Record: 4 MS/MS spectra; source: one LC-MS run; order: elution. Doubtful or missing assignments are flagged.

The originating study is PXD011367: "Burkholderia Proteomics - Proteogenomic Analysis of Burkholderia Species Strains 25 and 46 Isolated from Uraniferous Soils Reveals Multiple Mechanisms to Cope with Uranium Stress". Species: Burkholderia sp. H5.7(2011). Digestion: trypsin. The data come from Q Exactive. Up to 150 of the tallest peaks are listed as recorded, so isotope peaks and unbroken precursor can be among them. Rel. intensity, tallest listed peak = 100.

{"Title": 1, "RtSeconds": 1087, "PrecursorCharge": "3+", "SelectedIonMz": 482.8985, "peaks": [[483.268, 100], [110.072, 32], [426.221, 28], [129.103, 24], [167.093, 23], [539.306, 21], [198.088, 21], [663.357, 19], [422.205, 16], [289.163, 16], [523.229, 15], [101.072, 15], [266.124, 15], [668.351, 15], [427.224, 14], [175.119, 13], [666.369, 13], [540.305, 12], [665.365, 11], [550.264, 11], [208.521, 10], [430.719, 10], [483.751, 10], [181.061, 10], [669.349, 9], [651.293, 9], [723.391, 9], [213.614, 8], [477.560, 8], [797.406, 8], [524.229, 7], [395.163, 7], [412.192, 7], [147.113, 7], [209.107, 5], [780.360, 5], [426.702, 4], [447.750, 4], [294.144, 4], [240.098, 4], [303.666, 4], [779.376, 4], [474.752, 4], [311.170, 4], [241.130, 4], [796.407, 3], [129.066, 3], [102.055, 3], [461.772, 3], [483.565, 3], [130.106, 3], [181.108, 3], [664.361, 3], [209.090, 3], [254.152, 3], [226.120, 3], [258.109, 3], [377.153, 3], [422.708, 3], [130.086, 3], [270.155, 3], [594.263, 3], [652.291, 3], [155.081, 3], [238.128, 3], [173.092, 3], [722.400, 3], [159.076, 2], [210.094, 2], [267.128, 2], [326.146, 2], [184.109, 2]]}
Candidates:
1. H(+57.02)AEQQQELHNR 50%
2. (+57.02)-HAEQQQELHNR 15%
3. HAE(+57.02)QQQELHNR 5%
Identified fragments, assuming the first: immonium Q at 101.072, immonium E at 102.055, immonium H at 110.072, a1 at 167.093, y1 at 175.119, b3(2+) at 198.088, y3(2+) at 213.614, a2 at 238.128, int EQ-H2O at 240.098, int EQ at 258.109, b2 at 266.124, b2+i at 267.128, y4(2+) at 270.155, y2 at 289.163, b5(2+) at 326.146, b3-H2O at 377.153, b3 at 395.163, y3 at 426.221, y3+i at 427.224, b4 at 523.229, b4+i at 524.229, y4 at 539.306, y4+i at 540.305, b5 at 651.293, b5+i at 652.291, y5 at 668.351, y5+i at 669.349, y6-NH3 at 779.376, y6 at 796.407

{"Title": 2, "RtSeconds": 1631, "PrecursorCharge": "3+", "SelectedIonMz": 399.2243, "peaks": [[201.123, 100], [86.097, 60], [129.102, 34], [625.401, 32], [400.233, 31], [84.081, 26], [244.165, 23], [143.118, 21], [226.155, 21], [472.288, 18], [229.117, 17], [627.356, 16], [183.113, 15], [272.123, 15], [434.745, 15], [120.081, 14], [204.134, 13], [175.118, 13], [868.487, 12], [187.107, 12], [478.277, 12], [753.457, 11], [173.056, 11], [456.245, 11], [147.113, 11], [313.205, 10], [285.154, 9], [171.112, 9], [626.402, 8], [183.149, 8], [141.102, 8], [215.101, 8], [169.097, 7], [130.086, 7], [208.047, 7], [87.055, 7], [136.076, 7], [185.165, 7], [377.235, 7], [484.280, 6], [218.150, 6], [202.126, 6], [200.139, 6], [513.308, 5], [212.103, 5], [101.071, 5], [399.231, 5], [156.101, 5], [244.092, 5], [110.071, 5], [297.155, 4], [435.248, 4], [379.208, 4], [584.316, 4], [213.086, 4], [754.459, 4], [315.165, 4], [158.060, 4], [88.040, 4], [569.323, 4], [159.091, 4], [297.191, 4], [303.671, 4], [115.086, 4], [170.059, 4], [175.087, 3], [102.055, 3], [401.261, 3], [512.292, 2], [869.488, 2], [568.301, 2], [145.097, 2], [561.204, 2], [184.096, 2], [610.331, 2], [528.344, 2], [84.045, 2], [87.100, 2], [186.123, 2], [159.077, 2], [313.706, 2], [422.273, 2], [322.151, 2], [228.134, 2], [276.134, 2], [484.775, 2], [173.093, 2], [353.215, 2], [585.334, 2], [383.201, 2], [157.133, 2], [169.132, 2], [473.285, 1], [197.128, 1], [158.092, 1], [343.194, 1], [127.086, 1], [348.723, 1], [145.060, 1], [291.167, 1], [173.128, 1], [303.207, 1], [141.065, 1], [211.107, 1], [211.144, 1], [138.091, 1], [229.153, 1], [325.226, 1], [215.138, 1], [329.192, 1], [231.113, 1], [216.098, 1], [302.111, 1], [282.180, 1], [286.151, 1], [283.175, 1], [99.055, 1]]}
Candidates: no peptide assigned

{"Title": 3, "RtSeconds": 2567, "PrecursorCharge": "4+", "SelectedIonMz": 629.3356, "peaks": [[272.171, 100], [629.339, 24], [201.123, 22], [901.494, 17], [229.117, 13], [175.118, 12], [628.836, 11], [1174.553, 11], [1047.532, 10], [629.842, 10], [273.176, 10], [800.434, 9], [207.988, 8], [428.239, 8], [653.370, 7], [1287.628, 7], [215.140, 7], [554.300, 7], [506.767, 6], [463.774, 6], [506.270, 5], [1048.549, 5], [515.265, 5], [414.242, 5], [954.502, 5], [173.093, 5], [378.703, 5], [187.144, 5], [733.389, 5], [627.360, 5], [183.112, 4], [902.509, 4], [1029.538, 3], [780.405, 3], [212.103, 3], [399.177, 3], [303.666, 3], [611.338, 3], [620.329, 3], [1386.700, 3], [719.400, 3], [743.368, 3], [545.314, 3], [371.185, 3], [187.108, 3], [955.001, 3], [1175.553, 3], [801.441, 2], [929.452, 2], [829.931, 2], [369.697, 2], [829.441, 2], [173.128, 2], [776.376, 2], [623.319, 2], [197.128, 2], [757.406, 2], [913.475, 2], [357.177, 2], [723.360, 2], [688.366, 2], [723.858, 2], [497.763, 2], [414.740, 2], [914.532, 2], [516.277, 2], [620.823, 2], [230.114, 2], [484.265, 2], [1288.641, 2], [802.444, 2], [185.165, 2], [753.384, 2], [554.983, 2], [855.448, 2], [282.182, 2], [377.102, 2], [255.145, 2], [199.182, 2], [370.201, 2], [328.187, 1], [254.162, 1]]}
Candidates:
1. RVENKEVVIGFGHPVYTISDPR at M+2 85%
Identified fragments: int IS-CO at 173.128, y1 at 175.118, int IS-H2O at 183.112, int TI-CO at 187.144, int PV at 197.128, int IS at 201.123, int TI at 215.140, int VE at 229.117, y2-H2O at 254.162, y2-NH3 at 255.145, y2 at 272.171, y2+i at 273.176, int EVV at 328.187, b6-H2O(2+) at 369.697, b6-H2O(2+)+i at 370.201, b6(2+) at 378.703, int GFGH at 399.177, b7(2+) at 428.239, y9-H2O(2+) at 515.265, b10-NH3(2+) at 554.300, b5 at 627.360, precursor(4+) at 628.836, y6 at 688.366, y13(2+) at 723.360, y13(2+)+i at 723.858, b13(2+) at 733.389, y15(2+) at 829.441, b17-H2O(2+) at 954.502, b17-H2O(2+)+i at 955.001, y9-H2O at 1029.538, y9 at 1047.532

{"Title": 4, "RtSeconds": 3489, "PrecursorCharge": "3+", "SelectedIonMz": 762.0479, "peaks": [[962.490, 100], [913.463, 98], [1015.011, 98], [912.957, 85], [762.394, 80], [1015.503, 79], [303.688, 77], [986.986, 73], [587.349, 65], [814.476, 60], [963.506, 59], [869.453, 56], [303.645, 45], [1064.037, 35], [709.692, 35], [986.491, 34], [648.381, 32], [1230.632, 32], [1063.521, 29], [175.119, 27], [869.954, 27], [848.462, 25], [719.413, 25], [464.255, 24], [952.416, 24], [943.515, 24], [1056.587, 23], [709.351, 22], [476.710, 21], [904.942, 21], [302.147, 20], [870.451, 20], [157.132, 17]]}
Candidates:
1. GTPGFSGADLANLVNEAALFAAR and a sodium ion in place of a proton (+21.982 Da), position not fixed by the fragments 90%
Identified fragments: y1 at 175.119, int PGF at 302.147, y4 at 464.255, y6 at 648.381, y21(3+) at 709.351, y21(3+)+i at 709.692, y7 at 719.413, y8 at 848.462, y17(2+) at 869.453, y17(2+)+i at 869.954, y17(2+)+2i at 870.451, y18(2+) at 912.957, y18(2+)+i at 913.463, y9 at 962.490, y19(2+) at 986.491, y19(2+)+i at 986.986, y20(2+) at 1015.011, y21(2+) at 1063.521